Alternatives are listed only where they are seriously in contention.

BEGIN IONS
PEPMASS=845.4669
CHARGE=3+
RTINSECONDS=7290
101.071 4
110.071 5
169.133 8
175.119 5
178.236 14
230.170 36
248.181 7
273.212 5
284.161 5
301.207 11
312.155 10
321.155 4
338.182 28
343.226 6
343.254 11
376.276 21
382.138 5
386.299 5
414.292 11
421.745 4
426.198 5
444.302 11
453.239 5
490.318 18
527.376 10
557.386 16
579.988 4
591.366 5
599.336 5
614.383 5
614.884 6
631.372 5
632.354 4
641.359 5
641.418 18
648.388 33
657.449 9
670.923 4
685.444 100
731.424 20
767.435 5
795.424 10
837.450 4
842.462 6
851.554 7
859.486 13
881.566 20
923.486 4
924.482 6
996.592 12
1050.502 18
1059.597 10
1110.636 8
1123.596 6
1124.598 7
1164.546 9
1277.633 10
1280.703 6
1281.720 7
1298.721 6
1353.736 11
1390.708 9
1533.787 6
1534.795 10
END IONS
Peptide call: [TMT6plex]-LTLQPVDNSTISLQM[Oxidation]GTNK[TMT6plex] - 99%
PTMs: a TMT 6/10/11-plex tag on the N-terminus, oxidation on M15 and a TMT 6/10/11-plex tag on K19; Chemical formula: C103[13C]8H190N26[15N]2O36S; Calculated monoisotopic mass: 2533.3827 Da; Mass error: -1.5 ppm; Species: Felis catus; Measured neutral mass: 2533.379 Da; Stretches of unproven order: P5-V6, S9-T10, S12-L13
Matched peaks: 685.444 b4, 230.170 tag ion, 648.388 y4, 376.276 y1, 881.566 b6, 731.424 y5-CH4SO, 490.318 y2, 557.386 b3, 859.486 y6-CH4SO, 996.592 b7, 444.302 b2, 343.254 b1, 312.155 int PVD, 1059.597 y8-CH4SO, 795.424 y5, 657.449 a4, 1110.636 b8, 1124.598 y8 isotope, 1280.703 b10-H2O, 1123.596 y8, 1298.721 b10, 591.366 y3, 426.198 int PVDN, 453.239 y6-H2O(2+), 101.071 imm(Q), 923.486 y6

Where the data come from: The material is from Felis catus. Sample conditions: material: kidney medulla. Cleaved with trypsin. Run on Orbitrap Fusion Lumos.